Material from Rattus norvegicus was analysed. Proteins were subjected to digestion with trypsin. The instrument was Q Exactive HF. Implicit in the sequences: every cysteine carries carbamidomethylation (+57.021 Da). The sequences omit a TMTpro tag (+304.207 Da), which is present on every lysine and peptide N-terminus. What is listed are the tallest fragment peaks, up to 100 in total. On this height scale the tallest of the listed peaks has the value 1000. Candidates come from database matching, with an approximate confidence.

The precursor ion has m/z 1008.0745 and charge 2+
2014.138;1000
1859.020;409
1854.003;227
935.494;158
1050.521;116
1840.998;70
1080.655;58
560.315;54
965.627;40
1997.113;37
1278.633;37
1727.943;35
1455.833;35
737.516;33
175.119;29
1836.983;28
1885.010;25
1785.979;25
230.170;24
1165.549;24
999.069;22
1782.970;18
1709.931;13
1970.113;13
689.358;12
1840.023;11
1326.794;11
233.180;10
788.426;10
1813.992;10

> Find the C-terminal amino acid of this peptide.
R (arginine).

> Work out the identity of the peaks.
y1 +R 175.119 | y5 560.315 | y6 +E 689.358 | y7 +V 788.426 | y8 +F 935.494 | y9 +D 1050.521 | y10 +D 1165.549 | y11 +L 1278.633 | b1 +K 737.516 | b3 +LD 965.627 | b4 +D 1080.655 | b6 +FV 1326.794 | b7 +E 1455.833 | b10 +TGN 1727.943 | b10-H2O 1709.931 | parent-H2O 2+ 999.069

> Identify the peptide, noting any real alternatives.
KLDDFVETGNIR (almost certain, 99%)

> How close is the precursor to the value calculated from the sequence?
With a calculated m/z of 1008.0745, the error comes to 0.0 ppm.

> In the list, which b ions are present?
b1, b3, b4, b6, b7 and b10.

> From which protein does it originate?
Lysosome membrane protein 2 (Scarb2, P27615), residues 391 to 402.

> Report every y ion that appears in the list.
y1, y5, y6, y7, y8, y9, y10 and y11.